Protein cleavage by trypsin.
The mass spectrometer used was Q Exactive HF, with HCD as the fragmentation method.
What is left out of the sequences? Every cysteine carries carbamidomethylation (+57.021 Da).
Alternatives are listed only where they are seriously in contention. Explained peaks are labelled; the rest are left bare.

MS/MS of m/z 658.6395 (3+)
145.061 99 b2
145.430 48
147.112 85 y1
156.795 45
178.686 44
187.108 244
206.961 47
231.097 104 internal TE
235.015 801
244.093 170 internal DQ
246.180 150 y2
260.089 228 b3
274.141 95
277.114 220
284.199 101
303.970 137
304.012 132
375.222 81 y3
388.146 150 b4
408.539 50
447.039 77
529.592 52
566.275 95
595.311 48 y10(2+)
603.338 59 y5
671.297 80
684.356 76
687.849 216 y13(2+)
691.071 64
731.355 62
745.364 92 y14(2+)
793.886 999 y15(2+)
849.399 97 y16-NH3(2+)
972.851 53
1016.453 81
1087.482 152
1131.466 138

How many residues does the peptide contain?
19 residues.

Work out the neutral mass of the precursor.
(m/z − 1.00728) × 3 = 1972.897 Da.

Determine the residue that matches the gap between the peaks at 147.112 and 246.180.
The gap amounts to 99.068; the matching residue is valine (V) at residue mass 99.068.

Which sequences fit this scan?
* SGDQPDGGAAERTEEVEVK (prob. 99%)